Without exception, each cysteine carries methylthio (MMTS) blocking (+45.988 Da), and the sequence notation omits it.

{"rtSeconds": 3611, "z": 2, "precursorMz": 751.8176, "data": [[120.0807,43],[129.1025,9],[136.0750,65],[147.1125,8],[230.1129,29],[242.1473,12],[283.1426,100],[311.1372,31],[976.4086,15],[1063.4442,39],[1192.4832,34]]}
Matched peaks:
147.11,y1
976.41,y9
1063.44,y10
1192.48,y11
311.14,b2
129.10,y1-H2O
283.14,a2
120.08,imm(F)
136.08,imm(Y)
Peptide call: YFESDDADENAVK (confidence 90%)
Chemical formula: C64H91N15O27
Precursor error: -0.2 ppm
Share of listed intensity explained: 89%
Backbone bonds with an ion: 4 of 12
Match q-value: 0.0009
Source protein: Negative regulator of sporulation PMD1 (PMD1, P32634)
Neutral mass: 1501.621 Da

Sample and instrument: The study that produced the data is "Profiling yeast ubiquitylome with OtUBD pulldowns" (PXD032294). Organism(s): Saccharomyces cerevisiae. Sample conditions: material: whole cell lysate, affinity pulldown eluate; medium: YPD; time: mid-exponential phase. Proteins were digested with trypsin. MS used: Q Exactive.